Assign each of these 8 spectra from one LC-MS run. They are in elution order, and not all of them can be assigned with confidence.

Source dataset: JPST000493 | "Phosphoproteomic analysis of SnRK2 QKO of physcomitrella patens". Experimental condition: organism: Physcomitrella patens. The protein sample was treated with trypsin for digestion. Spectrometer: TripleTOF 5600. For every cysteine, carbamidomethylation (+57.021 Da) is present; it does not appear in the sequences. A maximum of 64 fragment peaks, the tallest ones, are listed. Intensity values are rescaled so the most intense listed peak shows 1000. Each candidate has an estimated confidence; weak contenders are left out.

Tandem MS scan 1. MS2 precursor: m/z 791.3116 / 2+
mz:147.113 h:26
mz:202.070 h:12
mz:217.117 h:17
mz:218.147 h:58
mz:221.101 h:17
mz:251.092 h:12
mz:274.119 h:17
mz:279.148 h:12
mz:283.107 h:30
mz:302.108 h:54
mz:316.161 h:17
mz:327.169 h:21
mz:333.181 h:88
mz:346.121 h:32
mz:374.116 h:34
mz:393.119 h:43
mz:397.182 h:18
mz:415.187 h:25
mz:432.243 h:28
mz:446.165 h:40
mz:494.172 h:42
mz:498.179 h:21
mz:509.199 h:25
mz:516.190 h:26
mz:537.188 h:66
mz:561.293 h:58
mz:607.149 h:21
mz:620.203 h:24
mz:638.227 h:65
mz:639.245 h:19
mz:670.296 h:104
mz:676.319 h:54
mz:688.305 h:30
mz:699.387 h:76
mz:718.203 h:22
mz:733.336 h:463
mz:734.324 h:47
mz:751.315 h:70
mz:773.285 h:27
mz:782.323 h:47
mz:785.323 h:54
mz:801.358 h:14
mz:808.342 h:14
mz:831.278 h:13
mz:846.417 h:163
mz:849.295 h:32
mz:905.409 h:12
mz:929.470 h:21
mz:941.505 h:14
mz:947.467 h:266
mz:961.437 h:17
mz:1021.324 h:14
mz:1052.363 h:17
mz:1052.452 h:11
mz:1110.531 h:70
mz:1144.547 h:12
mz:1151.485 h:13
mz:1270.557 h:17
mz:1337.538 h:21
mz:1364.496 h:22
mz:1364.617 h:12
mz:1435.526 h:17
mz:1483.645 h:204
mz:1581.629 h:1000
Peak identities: 147.113 is y1+ +K, 218.147 is y2+ +A, 333.181 is y3+ +D, 432.243 is y4+ +V, 561.293 is y5+ +E, 676.319 is y6+ +D, 733.336 is y7+ +G, 846.417 is y8+ +L, 947.467 is y9+ +T, 1110.531 is y10+ +Y, 1270.557 is y11+ +C, 849.295 is b7+, 1021.324 is b9+ +GD, 1364.496 is b12+ +EVD, 1435.526 is b13+ +A, 929.470 is y9-H2O+, 670.296 is y12-H3PO4++, 374.116 is b4-H3PO4+, 638.227 is b6-H3PO4+, 718.203 is b6-H2O+, 751.315 is b7-H3PO4+, 831.278 is b7-H2O+, 808.342 is b8-H3PO4+, 1151.485 is b11-H3PO4+, 1337.538 is b13-H3PO4+
Suggested sequence: SGS[+79.9663]CYTLGDEVDAK 0.90; S[+79.9663]GSCYTLGDEVDAK 0.05
The peaks do not settle the modification site.
Elemental formula: C61H97N16O29PS
Share of listed intensity explained: 44%

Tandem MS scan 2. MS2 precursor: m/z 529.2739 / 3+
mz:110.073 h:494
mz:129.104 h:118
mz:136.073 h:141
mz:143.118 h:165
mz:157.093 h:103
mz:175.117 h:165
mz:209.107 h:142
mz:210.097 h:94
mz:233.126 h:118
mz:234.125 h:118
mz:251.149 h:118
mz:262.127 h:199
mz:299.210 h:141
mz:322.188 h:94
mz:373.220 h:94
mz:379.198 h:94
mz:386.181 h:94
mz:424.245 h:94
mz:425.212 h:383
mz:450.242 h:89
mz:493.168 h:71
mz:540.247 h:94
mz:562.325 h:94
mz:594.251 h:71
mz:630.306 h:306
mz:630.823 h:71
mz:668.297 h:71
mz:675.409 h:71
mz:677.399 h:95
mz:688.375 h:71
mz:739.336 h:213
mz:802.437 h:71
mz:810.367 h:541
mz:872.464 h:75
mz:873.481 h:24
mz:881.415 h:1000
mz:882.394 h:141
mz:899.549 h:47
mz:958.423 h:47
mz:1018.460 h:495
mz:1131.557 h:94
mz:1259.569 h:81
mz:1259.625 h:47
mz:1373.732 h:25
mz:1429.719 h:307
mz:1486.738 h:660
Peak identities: 175.117 is y1+ +R, 425.212 is y3+ +SY, 540.247 is y4+ +D, 668.297 is y5+ +Q, 739.336 is y6+ +A, 810.367 is y7+ +A, 881.415 is y8+ +A, 1018.460 is y9+ +H, 1131.557 is y10+ +L, 1259.625 is y12+ +GA, 630.306 is y12++, 1429.719 is y14+ +GI, 1486.738 is y15+ +G, 424.245 is b10++, 129.104 is a2+, 251.149 is int. LH, 322.188 is int. ALH, 110.073 is immonium H, 136.073 is immonium Y
Suggested sequence: VGGIGALHAAAQDSYR 0.99
Elemental formula: C68H108N22O22
Share of listed intensity explained: 68%

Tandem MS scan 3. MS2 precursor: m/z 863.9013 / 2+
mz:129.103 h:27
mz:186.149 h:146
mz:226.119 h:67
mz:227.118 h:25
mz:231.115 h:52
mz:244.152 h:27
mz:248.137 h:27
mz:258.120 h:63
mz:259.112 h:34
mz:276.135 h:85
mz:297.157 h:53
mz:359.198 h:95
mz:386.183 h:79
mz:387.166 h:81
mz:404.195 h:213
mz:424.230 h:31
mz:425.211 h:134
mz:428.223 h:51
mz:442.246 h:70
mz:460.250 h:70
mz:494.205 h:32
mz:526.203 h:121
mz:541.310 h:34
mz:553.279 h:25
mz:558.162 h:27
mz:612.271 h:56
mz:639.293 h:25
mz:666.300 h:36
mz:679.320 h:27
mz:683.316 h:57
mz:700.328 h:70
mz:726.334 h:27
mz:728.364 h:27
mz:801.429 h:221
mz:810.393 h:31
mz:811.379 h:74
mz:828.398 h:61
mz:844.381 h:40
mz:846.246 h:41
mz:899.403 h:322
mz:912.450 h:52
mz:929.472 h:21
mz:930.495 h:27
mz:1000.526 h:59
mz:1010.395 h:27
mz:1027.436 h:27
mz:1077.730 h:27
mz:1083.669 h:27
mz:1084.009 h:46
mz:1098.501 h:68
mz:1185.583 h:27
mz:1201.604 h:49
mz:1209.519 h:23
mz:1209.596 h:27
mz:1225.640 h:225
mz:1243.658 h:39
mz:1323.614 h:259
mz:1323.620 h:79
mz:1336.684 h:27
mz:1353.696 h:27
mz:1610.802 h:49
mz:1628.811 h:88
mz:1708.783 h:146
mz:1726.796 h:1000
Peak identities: 526.203 is y4+, 639.293 is y5+ +I, 899.403 is y7+ +PY, 1098.501 is y9+ +AQ, 1323.614 is y11+ +PQ, 726.334 is y12++ +Q, 276.135 is b2+ +QF, 404.195 is b3+ +Q, 828.398 is b7+, 1201.604 is b10+ +PYI, 428.223 is y4-H3PO4+, 541.310 is y5-H3PO4+, 801.429 is y7-H3PO4+, 1000.526 is y9-H3PO4+, 1209.519 is y10-NH3+, 1225.640 is y11-H3PO4+, 1353.696 is y12-H3PO4+, 258.120 is b2-H2O+, 259.112 is b2-NH3+, 386.183 is b3-H2O+, 387.166 is b3-NH3+, 612.271 is b5-NH3+, 683.316 is b6-NH3+, 810.393 is b7-H2O+, 811.379 is b7-NH3+, 248.137 is a2+, 1726.796 is p+, 226.119 is int. QP, 297.157 is int. PQA
Suggested sequence: QFQPQAQPYIS[+79.9663]PSR 0.95
Elemental formula: C74H112N21O25P
Share of listed intensity explained: 67%

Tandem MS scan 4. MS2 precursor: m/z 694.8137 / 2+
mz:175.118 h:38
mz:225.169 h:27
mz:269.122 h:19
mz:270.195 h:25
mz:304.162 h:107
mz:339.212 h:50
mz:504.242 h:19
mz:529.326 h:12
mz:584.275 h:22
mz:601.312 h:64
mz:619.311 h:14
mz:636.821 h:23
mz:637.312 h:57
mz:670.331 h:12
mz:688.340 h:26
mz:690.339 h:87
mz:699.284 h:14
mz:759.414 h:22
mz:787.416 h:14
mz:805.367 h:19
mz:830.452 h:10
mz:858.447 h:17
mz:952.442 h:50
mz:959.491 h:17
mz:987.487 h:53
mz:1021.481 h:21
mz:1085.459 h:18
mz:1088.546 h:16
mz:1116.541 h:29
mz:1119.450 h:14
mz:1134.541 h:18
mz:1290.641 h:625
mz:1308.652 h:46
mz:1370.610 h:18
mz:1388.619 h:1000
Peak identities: 175.118 is y1+ +R, 304.162 is y2+ +E, 504.242 is y4+ +AE, 690.339 is y6+ +SV, 805.367 is y7+ +D, 952.442 is y8+ +F, 1119.450 is y9+ +S[+79.9663], 270.195 is b2+ +RL, 699.284 is b5+ +S[+79.9663]FD, 1085.459 is b9+, 1134.541 is y10-H3PO4+, 339.212 is b3-H3PO4+, 601.312 is b5-H3PO4+, 688.340 is b6-H3PO4+, 787.416 is b7-H3PO4+, 858.447 is b8-H3PO4+, 987.487 is b9-H3PO4+, 1116.541 is b10-H3PO4+, 1388.619 is p+
Suggested sequence: RLS[+79.9663]FDSVAEER 0.99
Elemental formula: C55H90N17O23P
Share of listed intensity explained: 63%

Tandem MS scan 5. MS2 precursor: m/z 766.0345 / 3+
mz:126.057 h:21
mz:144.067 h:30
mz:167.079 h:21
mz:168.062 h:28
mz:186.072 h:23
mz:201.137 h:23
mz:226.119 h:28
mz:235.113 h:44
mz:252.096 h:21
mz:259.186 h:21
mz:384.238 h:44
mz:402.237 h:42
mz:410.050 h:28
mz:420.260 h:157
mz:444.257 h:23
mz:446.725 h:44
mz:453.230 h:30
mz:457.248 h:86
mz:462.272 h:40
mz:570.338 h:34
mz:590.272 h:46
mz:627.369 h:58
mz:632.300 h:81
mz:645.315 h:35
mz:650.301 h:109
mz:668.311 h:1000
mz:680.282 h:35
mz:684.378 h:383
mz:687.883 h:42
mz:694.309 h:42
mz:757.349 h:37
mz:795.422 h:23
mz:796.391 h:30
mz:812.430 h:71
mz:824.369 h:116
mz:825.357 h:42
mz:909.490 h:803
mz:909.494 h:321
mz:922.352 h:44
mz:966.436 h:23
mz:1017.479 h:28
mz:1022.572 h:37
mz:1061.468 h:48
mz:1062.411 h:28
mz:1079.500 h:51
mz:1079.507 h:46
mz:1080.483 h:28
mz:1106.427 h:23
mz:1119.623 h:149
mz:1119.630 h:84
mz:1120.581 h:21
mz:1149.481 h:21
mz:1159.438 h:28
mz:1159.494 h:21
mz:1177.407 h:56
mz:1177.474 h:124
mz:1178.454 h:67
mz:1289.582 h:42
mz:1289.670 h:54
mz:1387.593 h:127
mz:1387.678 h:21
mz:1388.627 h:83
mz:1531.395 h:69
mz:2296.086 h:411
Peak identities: 457.248 is y5+, 570.338 is y6+ +I, 627.369 is y7+ +G, 684.378 is y8+ +G, 812.430 is y9+ +Q, 909.490 is y10+ +P, 1022.572 is y11+ +L, 1119.630 is y12+ +P, 687.883 is y15++ +PSA, 235.113 is b4++, 922.352 is b8+, 1106.427 is b10+ +PS, 1177.474 is b11+ +A, 1387.593 is b13+ +PL, 694.309 is b13++, 795.422 is y9-NH3+, 824.369 is b8-H3PO4+, 1079.500 is b11-H3PO4+, 1159.438 is b11-H2O+, 645.315 is b13-H3PO4++, 1017.479 is b21-NH3++, 2296.086 is p+, 226.119 is int. GPA
Suggested sequence: FSPHTNS[+79.9663]APSAPLPQGGIGGPAR 0.45; FS[+79.9663]PHTNSAPSAPLPQGGIGGPAR 0.35; FSPHT[+79.9663]NSAPSAPLPQGGIGGPAR 0.20
The peaks do not settle the modification site.

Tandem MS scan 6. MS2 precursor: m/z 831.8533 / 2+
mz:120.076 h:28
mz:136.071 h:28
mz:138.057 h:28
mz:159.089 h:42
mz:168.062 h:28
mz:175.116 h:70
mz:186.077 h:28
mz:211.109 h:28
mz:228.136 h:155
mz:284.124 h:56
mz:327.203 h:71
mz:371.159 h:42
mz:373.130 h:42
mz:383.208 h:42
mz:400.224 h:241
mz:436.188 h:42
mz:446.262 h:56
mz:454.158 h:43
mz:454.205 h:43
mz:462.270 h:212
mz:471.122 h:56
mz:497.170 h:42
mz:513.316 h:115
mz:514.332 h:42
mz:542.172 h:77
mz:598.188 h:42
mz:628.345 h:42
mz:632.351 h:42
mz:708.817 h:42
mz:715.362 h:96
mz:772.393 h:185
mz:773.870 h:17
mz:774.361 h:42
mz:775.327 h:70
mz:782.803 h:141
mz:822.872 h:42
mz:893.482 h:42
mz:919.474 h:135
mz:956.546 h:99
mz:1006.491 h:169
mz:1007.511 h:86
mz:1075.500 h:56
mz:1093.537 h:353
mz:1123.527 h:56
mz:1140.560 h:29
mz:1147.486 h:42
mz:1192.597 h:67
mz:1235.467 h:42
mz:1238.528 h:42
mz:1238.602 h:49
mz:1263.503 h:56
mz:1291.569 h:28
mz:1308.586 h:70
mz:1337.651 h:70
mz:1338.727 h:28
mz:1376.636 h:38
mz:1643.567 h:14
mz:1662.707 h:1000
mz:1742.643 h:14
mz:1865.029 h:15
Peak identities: 175.116 is y1+ +R, 400.224 is y3+ +PQ, 513.316 is y4+ +L, 628.345 is y5+ +D, 715.362 is y6+ +S, 772.393 is y7+ +G, 919.474 is y8+ +F, 1006.491 is y9+ +S, 1093.537 is y10+ +S, 1192.597 is y11+ +V, 383.208 is y3-NH3+, 1075.500 is y10-H2O+, 1376.636 is y13-H3PO4+, 373.130 is b4-H3PO4+, 1662.707 is p+
Suggested sequence: TSS[+79.9663]DVSSFGSDLPQR 0.50; TS[+79.9663]SDVSSFGSDLPQR 0.30; T[+79.9663]SSDVSSFGSDLPQR 0.20
The peaks do not settle the modification site.

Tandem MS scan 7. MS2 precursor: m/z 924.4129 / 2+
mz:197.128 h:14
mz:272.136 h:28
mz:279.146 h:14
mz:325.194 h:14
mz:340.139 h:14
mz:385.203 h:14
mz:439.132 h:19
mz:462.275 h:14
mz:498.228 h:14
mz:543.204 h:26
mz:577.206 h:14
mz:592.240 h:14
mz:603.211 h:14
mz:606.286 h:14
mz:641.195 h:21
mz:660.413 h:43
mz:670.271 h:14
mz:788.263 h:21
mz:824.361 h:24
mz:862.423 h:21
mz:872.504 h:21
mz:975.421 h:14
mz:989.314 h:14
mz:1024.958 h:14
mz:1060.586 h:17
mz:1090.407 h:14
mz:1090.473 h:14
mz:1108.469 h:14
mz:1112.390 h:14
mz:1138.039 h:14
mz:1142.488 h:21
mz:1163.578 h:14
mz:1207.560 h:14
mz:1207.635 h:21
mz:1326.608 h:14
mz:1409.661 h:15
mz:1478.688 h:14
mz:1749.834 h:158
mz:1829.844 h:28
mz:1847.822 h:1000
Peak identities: 1207.635 is y11+, 272.136 is b2+ +RD, 439.132 is b3+ +S[+79.9663], 641.195 is b5+ +SD, 788.263 is b6+ +F, 975.421 is b9-H3PO4+, 1847.822 is p+
Suggested sequence: RDS[+79.9663]SDFSTPDATISLR 0.75; RDSS[+79.9663]DFSTPDATISLR 0.15
The peaks do not settle the modification site.

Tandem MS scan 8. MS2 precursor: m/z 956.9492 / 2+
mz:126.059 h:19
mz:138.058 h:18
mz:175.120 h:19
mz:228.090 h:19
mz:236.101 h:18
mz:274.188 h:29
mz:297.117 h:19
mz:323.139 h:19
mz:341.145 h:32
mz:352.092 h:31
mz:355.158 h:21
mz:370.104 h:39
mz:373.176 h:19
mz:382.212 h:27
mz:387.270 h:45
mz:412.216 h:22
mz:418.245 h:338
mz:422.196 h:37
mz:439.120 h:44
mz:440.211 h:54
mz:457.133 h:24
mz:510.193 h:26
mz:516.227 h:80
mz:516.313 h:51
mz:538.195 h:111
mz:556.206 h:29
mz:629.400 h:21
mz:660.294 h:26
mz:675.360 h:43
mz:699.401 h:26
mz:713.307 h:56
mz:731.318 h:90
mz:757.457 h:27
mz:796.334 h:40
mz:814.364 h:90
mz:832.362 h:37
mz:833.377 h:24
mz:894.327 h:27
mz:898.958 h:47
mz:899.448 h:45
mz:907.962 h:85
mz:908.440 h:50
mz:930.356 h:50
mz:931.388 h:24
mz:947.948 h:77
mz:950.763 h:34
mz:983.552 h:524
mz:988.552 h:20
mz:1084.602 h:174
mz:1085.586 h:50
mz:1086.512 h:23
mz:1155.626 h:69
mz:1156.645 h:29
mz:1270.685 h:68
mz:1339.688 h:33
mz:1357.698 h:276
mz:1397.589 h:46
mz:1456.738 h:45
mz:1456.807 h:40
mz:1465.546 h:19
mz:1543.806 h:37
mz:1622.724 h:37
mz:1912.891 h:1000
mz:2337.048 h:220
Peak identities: 175.120 is y1+ +R, 274.188 is y2+ +V, 387.270 is y3+ +I, 516.313 is y4+ +E, 629.400 is y5+ +I, 757.457 is y6+ +Q, 983.552 is y8+ +PE, 1084.602 is y9+ +T, 1155.626 is y10+ +A, 1270.685 is y11+ +D, 1357.698 is y12+ +S, 1456.738 is y13+ +V, 1543.806 is y14+ +S, 370.104 is b3+ +S[+79.9663]TT, 457.133 is b4+ +S, 556.206 is b5+ +V, 930.356 is b9+, 1397.589 is b13+, 1339.688 is y12-H2O+, 352.092 is b3-H2O+, 439.120 is b4-H2O+, 538.195 is b5-H2O+, 660.294 is b7-H3PO4+, 731.318 is b8-H3PO4+, 832.362 is b9-H3PO4+, 907.962 is p-H3PO4++, 947.948 is p-H2O++, 1912.891 is p+
Suggested sequence: S[+79.9663]TTSVSDATPEQIEIVR 0.70; ST[+79.9663]TSVSDATPEQIEIVR 0.20; STT[+79.9663]SVSDATPEQIEIVR 0.05
The peaks do not settle the modification site.